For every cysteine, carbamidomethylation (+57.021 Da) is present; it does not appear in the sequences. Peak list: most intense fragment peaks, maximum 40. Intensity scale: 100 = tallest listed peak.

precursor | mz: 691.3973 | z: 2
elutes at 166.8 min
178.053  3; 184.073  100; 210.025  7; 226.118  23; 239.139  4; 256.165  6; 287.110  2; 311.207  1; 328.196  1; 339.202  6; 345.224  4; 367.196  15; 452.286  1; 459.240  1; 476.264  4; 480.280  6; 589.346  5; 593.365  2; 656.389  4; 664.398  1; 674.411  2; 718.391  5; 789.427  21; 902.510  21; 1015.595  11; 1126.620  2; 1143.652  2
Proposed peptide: [Formyl]-IPQLIAEIMGLR
Confidence: strong, 85%
Molecular formula: C62H108N16O17S
Precursor mass error: +0.1 ppm
Bond coverage: 8 of 11
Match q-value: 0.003
From protein: Leucine-rich repeat-containing protein DDB_G0290503 isoform X1 (LOC106569441, A0ABM3CUI0)
Taxon: Salmo salar
Residues the ladder does not order: I1-P2, G10-R12
Fragment annotation: 345.224 -> y3 | 476.264 -> y4 | 589.346 -> y5 | 718.391 -> y6 | 789.427 -> y7 | 902.510 -> y8 | 1015.595 -> y9 | 1143.652 -> y10 | 239.139 -> b2 | 367.196 -> b3 | 480.280 -> b4 | 593.365 -> b5 | 664.398 -> b6 | 328.196 -> y3-NH3 | 459.240 -> y4-NH3 | 1126.620 -> y10-NH3 | 339.202 -> a3 | 452.286 -> a4 | 226.118 -> internal-PQ

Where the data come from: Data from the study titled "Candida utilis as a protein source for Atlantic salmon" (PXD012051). The sample was taken from Salmo salar. Conditions of this sample: material: blood plasma. Peptides were produced with trypsin as the protease. Recorded on Q Exactive.